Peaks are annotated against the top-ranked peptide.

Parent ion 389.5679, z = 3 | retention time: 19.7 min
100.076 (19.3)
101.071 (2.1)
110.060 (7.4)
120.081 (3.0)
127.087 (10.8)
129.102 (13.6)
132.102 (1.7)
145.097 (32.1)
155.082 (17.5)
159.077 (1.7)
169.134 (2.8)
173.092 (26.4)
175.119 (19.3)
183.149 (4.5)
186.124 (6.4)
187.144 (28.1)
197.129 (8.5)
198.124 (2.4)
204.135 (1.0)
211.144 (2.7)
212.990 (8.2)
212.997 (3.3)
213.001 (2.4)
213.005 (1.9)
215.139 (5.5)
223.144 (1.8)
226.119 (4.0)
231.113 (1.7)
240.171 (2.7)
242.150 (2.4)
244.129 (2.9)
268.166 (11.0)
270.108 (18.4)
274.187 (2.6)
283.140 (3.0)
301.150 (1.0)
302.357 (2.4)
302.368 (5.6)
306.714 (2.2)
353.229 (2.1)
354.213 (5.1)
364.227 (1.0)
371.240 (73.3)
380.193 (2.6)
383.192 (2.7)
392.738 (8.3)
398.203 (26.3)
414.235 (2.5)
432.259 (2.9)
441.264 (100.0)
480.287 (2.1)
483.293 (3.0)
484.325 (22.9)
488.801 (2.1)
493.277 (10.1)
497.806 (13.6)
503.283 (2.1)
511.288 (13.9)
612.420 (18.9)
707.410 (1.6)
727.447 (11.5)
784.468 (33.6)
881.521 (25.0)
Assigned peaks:
a2 145.10
b2-18 155.08
internal PV-28 169.13
b2 173.09
y1 175.12
internal LP-28 183.15
y3(2+) 186.12
internal TL-28 187.14
internal PV 197.13
internal LP 211.14
internal TL 215.14
internal DK 244.13
b3-18 268.17
internal PGD 270.11
y2 274.19
internal GDK 301.15
y5(2+) 306.71
y3-18 353.23
y3-17 354.21
y6(2+) 364.23
y3 371.24
internal LPGD 383.19
y7(2+) 392.74
internal PGDK 398.20
internal GDKI 414.24
y8-18(2+) 432.26
y8(2+) 441.26
y4 484.33
y9-18(2+) 488.80
y9(2+) 497.81
internal PGDKI 511.29
y5 612.42
y6 727.45
y7 784.47
y8 881.52
Potential peptides: {"ATLPGDKIPVR": "high"}
PTMs: none
Molecular formula: C52H91N15O15
Calculated mass: 1165.6819 Da
Intensity explained: 82%
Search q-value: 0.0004
Neutral mass: 1165.682 Da
Stretches of unproven order: A1-T2

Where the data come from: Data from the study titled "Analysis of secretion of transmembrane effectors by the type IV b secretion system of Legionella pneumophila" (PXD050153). Organism of origin: Legionella pneumophila. The proteins underwent trypsin digestion. The measurements used Q Exactive as the mass spectrometer and HCD for fragmentation.